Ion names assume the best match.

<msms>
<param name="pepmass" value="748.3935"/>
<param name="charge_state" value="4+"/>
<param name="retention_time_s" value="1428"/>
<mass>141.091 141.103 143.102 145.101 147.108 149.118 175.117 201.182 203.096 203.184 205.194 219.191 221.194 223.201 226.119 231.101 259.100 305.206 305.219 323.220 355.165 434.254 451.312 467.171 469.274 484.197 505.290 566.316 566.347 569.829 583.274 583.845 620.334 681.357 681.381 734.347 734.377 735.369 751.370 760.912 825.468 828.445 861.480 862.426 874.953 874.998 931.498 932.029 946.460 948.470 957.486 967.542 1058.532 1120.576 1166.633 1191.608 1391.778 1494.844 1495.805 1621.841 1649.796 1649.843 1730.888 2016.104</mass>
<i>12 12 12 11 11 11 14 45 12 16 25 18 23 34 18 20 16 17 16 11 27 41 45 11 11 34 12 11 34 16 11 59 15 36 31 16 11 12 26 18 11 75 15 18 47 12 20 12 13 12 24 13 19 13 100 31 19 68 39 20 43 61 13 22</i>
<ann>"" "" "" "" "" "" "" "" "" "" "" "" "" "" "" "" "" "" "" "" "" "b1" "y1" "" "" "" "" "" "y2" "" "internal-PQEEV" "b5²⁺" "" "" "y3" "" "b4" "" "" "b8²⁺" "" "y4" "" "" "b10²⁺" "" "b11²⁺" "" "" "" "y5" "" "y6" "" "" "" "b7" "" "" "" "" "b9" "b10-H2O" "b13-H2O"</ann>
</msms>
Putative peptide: (itraq8)-EGENK(itraq8)PQEEVIATEFDDK(itraq8)
Assignment confidence: 0.99
PTMs: an iTRAQ 8-plex tag on the N-terminus, an iTRAQ 8-plex tag on K5 and an iTRAQ 8-plex tag on K18
Formula: C109[13C]21H208N31[15N]3O45
Monoisotopic mass: 2989.5648 Da
Share of listed intensity explained: 35%
Cleavages seen: 14 of 17

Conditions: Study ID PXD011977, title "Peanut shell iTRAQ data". In terms of species, the sample is from Arachis hypogaea. Sample conditions: run type: fraction series; material: shell; extract: high-pH reversed-phase peptide fraction; itraq channels: mixed treatment conditions. Protein cleavage by trypsin. Instrument used: TripleTOF 5600.